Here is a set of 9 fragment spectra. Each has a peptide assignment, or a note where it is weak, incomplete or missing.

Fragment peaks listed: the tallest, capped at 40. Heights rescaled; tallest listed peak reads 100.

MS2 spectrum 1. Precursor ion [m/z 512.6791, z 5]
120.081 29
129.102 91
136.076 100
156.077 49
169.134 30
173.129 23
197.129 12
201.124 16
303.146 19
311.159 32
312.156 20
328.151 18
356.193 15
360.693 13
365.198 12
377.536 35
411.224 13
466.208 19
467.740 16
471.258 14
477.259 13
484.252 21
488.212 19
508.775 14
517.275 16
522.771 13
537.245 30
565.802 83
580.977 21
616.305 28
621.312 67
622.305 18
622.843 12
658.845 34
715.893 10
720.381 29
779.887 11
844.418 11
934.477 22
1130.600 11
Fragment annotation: 328.151 -> y(3) +PPD | 484.252 -> y(4) +R | 621.312 -> y(5) +H | 311.159 -> y(5)²⁺ | 720.381 -> y(6) +V | 360.693 -> y(6)²⁺ | 934.477 -> y(8) +DV | 467.740 -> y(8)²⁺ | 517.275 -> y(9)²⁺ +V | 1130.600 -> y(10) +P | 565.802 -> y(10)²⁺ | 377.536 -> y(10)³⁺ | 488.212 -> b(4) | 616.305 -> b(5) +K | 365.198 -> b(6)²⁺ +L | 522.771 -> b(9)²⁺ +TVD | 658.845 -> b(12)²⁺ +SGK | 477.259 -> b(13)³⁺ +L | 580.977 -> b(16)³⁺ +PVD | 356.193 -> b(6)-H2O²⁺ | 169.134 -> int(PV-CO) | 173.129 -> int(TV-CO) | 197.129 -> int(PV) | 201.124 -> int(TV) | 312.156 -> int(PVD) | 411.224 -> int(PVDV)
Possible identities:
* DRSEKLTVDSGKLPVDVVHRPPD 0.99
Bond coverage: 13 of 22
From protein: Uncharacterized protein LOC113496134 (LOC113496134, A0A7E5VRY9)

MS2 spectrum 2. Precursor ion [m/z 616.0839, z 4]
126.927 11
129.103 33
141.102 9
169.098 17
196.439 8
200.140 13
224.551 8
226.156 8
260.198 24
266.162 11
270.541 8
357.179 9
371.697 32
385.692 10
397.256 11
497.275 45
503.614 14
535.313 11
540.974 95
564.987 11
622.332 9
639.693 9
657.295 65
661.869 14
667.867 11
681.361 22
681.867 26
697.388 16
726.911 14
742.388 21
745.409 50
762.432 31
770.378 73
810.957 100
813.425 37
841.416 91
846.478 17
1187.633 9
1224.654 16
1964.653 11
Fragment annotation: 260.198 -> y(2) +KL | 397.256 -> y(3) +H | 726.911 -> y(12)²⁺ | 762.432 -> y(13)²⁺ +A | 810.957 -> y(14)²⁺ +P | 540.974 -> y(14)³⁺ | 846.478 -> y(15)²⁺ +A | 657.295 -> b(7) | 770.378 -> b(8) +L | 385.692 -> b(8)²⁺ | 841.416 -> b(9) +A | 742.388 -> a(8) | 813.425 -> a(9) | 141.102 -> int(AP-CO) | 169.098 -> int(AP) | 266.162 -> int(HK)
Possible identities:
* DEARGAGLAPADKTRLEALEHKL 0.90
Bond coverage: 7 of 22
From protein: Enhancer of mRNA-decapping protein 4 isoform X1 (LOC113501101, A0A7E5WB31)

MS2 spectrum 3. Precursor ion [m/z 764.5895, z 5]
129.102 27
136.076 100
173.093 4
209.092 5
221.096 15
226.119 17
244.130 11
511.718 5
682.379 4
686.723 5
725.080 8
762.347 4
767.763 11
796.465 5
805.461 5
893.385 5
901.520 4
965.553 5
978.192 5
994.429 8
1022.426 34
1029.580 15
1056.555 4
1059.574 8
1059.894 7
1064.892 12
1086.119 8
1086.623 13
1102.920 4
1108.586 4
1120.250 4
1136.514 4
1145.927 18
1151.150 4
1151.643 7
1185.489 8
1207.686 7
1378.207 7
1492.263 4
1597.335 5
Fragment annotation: 221.096 -> y(2) +MA | 244.130 -> b(2) +DK | 682.379 -> b(6) | 725.080 -> b(18)³⁺ | 1151.150 -> b(19)²⁺ +Q | 767.763 -> b(19)³⁺ | 1207.686 -> b(20)²⁺ +L | 805.461 -> b(20)³⁺ | 1102.920 -> b(27)³⁺ | 1145.927 -> b(28)³⁺ +E | 226.119 -> b(2)-H2O | 762.347 -> int(PETRYD) | 136.076 -> immonium Y | 1151.643 -> b(19)²⁺ 13C
Possible identities:
* DKPLVEPIKHKKFQVQEQQLPETRYDMEYMA 0.90
Bond coverage: 8 of 30
From protein: 116 kDa U5 small nuclear ribonucleoprotein component (LOC113494621, A0A7E5VKK1)

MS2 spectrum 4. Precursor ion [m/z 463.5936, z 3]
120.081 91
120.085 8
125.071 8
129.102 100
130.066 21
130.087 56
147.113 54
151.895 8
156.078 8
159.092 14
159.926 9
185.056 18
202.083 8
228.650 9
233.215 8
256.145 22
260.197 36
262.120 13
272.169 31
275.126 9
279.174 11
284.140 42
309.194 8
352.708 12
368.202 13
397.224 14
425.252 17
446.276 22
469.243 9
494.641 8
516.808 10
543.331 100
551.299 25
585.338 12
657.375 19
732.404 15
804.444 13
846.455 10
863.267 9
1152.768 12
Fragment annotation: 147.113 -> y(1) +K | 260.197 -> y(2) +L | 446.276 -> y(3) +W | 543.331 -> y(4) +P | 272.169 -> y(4)²⁺ | 657.375 -> y(5) +N | 804.444 -> y(6) +F | 425.252 -> y(10)³⁺ | 585.338 -> b(5) | 732.404 -> b(6) +F | 846.455 -> b(7) +N | 129.102 -> y(1)-H2O | 130.087 -> y(1)-NH3 | 469.243 -> b(4)-NH3 | 202.083 -> a(2) | 256.145 -> int(PW-CO) | 262.120 -> int(FN) | 284.140 -> int(PW) | 397.224 -> int(PWL) | 120.081 -> immonium F | 159.092 -> immonium W
Possible identities:
* DNKKVFNPWLK 0.99
Bond coverage: 7 of 10
From protein: Protein purity of essence (LOC113494523, A0A7E5VK81)

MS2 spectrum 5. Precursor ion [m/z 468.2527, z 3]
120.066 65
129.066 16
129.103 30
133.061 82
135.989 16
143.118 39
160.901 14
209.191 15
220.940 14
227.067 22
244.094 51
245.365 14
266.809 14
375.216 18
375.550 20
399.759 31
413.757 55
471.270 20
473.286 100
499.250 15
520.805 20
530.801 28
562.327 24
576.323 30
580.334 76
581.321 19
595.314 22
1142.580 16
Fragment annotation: 120.066 -> y(1) +T | 473.286 -> y(8)²⁺ | 530.801 -> y(9)²⁺ +D | 580.334 -> y(10)²⁺ +V | 244.094 -> b(2) +DQ | 227.067 -> b(2)-NH3
Possible identities:
* DQVDWRKKGAVT 0.90
Bond coverage: 4 of 11
From protein: Cathepsin L-like (LOC113506377, A0A7E5WWZ6)

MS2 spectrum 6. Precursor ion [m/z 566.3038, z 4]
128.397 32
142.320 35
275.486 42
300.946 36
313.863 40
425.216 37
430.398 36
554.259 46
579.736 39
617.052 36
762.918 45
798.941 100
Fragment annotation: 425.216 -> y(3) +SRY | 554.259 -> y(4) +E | 762.918 -> b(15)²⁺
Possible identities:
* DGRLPGIFGRLGDLGAIESRY 0.60
* other 0.40

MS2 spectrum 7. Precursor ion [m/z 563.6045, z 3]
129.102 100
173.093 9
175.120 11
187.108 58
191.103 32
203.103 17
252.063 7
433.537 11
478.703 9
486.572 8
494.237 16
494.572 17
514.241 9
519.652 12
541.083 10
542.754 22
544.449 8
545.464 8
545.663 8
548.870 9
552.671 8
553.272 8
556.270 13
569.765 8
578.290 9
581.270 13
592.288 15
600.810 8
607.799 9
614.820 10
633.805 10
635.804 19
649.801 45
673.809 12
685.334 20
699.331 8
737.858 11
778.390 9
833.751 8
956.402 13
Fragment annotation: 191.103 -> y(2) +TA | 673.809 -> y(12)²⁺ | 737.858 -> y(13)²⁺ +K | 581.270 -> b(10)²⁺ | 649.801 -> b(11)²⁺ +H | 699.331 -> b(12)²⁺ +V | 173.093 -> y(2)-H2O | 778.390 -> y(14)-H2O²⁺ | 187.108 -> a(2)
Possible identities:
* DVKC(+57.02)TGDQTRHVTTA 0.90
Bond coverage: 6 of 14
From protein: DNA-directed RNA polymerase II subunit RPB3 (LOC113504974, A0A7E5WR91)

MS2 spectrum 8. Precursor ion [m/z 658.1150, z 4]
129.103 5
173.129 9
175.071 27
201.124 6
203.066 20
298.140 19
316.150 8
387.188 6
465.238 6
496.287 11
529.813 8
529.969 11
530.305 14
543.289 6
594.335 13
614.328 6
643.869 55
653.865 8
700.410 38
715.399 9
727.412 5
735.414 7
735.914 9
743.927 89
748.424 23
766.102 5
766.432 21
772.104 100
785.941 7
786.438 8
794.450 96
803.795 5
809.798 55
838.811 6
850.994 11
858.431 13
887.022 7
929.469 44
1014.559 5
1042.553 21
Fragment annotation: 529.813 -> y(8)²⁺ | 594.335 -> y(9)²⁺ +E | 643.869 -> y(10)²⁺ +V | 700.410 -> y(11)²⁺ +L | 743.927 -> y(12)²⁺ +S | 496.287 -> y(12)³⁺ | 794.450 -> y(13)²⁺ +T | 529.969 -> y(13)³⁺ | 850.994 -> y(14)²⁺ +L | 715.399 -> y(18)³⁺ | 748.424 -> y(19)³⁺ +V | 772.104 -> y(20)³⁺ +A | 809.798 -> y(21)³⁺ +L | 838.811 -> y(22)³⁺ +S | 203.066 -> b(2) +DS | 316.150 -> b(3) +L | 387.188 -> b(4) +A | 858.431 -> b(8) | 929.469 -> b(9) +A | 465.238 -> b(9)²⁺ | 1042.553 -> b(10) +L | 735.414 -> y(12)-NH3²⁺ | 785.941 -> y(13)-NH3²⁺ | 298.140 -> b(3)-H2O | 175.071 -> a(2) | 1014.559 -> a(10) | 653.865 -> prec-NH3⁴⁺ | 173.129 -> int(SL-CO) | 201.124 -> int(SL) | 530.305 -> y(13)³⁺ 13C | 735.914 -> y(12)-NH3²⁺ 13C | 786.438 -> y(13)-NH3²⁺ 13C
Possible identities:
* DSLAVRSEALTSLVERKQKTRNQ 0.99
Bond coverage: 13 of 22
From protein: Eukaryotic translation initiation factor 3 subunit E (LOC113502235, A0A7E5WFR3)

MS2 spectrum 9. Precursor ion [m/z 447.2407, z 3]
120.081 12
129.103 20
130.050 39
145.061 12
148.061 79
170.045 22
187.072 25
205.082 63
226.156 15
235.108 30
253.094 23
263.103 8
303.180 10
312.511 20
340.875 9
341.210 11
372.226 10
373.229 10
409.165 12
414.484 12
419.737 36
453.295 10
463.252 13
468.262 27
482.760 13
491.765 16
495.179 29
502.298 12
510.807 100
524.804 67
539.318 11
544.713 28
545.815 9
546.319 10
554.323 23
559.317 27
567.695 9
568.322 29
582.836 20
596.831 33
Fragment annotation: 148.061 -> y(1) +E | 205.082 -> y(2) +G | 419.737 -> b(8)²⁺ | 468.262 -> b(9)²⁺ +P | 524.804 -> b(10)²⁺ +L | 568.322 -> b(11)²⁺ +S | 596.831 -> b(12)²⁺ +G | 130.050 -> y(1)-H2O | 187.072 -> y(2)-H2O | 559.317 -> b(11)-H2O²⁺ | 145.061 -> int(SG) | 226.156 -> int(PK)
Possible identities:
* DRRPKGAGPLSGE 0.90
Bond coverage: 5 of 12
From protein: Protein PRRC2C-like (LOC113493000, A0A7E5VE28)

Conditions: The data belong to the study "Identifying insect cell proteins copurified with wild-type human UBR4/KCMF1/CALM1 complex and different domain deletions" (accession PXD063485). Sample: Trichoplusia ni. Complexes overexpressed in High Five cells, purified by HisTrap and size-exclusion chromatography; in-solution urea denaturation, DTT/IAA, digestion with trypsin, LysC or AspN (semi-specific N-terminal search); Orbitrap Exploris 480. Experimental condition: strain: High Five cells; material: purified recombinant human UBR4/KCMF1/CALM1 complex with copurified insect proteins; extract: HisTrap affinity and size-exclusion purification. Protein digestion was performed with Asp-N. Instrument used: Orbitrap Exploris 480. Fragmentation used: HCD.